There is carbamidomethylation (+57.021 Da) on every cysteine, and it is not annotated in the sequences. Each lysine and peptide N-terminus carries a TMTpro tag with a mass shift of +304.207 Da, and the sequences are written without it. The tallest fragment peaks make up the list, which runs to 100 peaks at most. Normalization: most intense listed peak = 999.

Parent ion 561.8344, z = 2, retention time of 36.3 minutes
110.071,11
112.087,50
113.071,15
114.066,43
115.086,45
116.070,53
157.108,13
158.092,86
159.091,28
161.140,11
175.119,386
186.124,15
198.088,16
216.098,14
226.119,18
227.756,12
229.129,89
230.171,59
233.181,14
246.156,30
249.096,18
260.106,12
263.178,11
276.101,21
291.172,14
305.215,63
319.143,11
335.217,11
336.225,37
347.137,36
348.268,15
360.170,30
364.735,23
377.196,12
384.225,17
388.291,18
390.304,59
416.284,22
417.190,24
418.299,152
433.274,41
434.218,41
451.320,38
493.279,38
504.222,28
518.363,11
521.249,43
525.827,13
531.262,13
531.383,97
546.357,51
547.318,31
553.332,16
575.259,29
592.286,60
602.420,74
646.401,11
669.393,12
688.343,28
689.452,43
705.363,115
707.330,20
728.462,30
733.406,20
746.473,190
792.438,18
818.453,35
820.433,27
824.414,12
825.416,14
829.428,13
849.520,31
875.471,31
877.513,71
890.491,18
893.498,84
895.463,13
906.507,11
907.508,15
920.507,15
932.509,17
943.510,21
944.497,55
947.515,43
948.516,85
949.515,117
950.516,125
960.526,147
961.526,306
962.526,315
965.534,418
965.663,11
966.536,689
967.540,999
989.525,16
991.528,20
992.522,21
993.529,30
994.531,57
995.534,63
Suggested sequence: LLAGSMAR
Confidence: 0.45
Other candidates: LLGASMAR, probability 0.30
The order of two neighbouring residues is in doubt.
Observed mass: 1121.654 Da
Ions assigned (top candidate): y1 175.119, b5 746.473, b1 418.299, b2 531.383, y2-NH3 229.129, y1-NH3 158.092, b3 602.420, b6 877.513, tag ion 305.215, y6 592.286, a1 390.304, immonium R-NH3 112.087, y5 521.249, int. AGSM 347.137, a6 849.520, y3-NH3 360.170, y2 246.156, b5-H2O 728.462, y6-NH3 575.259, y5-NH3 504.222, y7-NH3 688.343, int. GSM 276.101, int. AGS-H2O 198.088, int. AGS 216.098, y1-H2O 157.108, y3 377.196

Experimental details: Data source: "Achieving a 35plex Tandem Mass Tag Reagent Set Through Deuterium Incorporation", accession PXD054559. The sample was obtained from Homo sapiens. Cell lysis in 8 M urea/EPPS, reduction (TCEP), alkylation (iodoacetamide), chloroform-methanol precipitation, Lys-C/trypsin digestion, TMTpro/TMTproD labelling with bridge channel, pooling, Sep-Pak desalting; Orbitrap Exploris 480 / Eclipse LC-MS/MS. Sample conditions: material: cells. Digestion enzyme: trypsin. Fragmentation mode: HCD.